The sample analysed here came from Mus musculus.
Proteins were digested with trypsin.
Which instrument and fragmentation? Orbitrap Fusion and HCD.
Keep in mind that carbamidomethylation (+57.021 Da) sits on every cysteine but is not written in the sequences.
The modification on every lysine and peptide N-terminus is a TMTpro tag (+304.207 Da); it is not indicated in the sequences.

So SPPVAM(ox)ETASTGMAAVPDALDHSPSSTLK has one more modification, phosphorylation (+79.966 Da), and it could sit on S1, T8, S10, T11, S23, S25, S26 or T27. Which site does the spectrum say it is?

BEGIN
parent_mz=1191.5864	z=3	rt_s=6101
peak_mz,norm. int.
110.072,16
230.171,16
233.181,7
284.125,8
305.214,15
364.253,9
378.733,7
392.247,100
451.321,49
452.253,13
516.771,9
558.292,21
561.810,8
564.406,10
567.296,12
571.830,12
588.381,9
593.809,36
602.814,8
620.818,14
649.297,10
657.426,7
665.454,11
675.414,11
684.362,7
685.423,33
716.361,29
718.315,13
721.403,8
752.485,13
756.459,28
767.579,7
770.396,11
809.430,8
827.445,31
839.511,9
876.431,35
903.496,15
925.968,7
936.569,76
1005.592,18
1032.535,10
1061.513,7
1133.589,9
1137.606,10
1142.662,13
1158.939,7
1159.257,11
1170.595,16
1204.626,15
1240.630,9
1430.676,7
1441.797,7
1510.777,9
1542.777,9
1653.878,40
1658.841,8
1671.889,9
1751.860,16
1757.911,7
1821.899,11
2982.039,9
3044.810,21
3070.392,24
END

The signal assigned to y5 at 839.511 and y6 at 936.569 is compatible with S23 and not with S25. There is a fit between y4 at 752.485, y5 at 839.511 and y6 at 936.569 and S23, and none between y4 at 752.485, y5 at 839.511 and y6 at 936.569 and S26. y3 at 665.454, y4 at 752.485 and y6 at 936.569 will fit S23 but will not fit T27. The modified residue is S23: SPPVAM(ox)ETASTGMAAVPDALDHS(ph)PSSTLK.

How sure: 99%
Assigned peaks: 110.07: immonium H; 284.13: int(PDA); 305.21: intact tag; 364.25: a1; 392.25: b1; 451.32: y1; 564.41: y2; 571.83: y8-H3PO4(2+); 620.82: y8(2+); 649.30: int(PDALDH); 657.43: a4; 665.45: y3; 685.42: b4; 721.40: y11-H3PO4(2+); 752.49: y4; 756.46: b5; 770.40: y11(2+); 827.45: y13-H3PO4(2+); 839.51: y5; 876.43: y13(2+); 903.50: b6; 925.97: y14(2+); 936.57: y6; 1005.59: y7-H3PO4; 1032.54: b7; 1133.59: b8; 1142.66: y8-H3PO4; 1158.94: prec-H3PO4(3+); 1204.63: b9; 1240.63: y8; 1441.80: y11-H3PO4; 1653.88: y13-H3PO4; 1658.84: b15-CH4SO; 1751.86: y13; 1757.91: b16-CH4SO; 1821.90: b16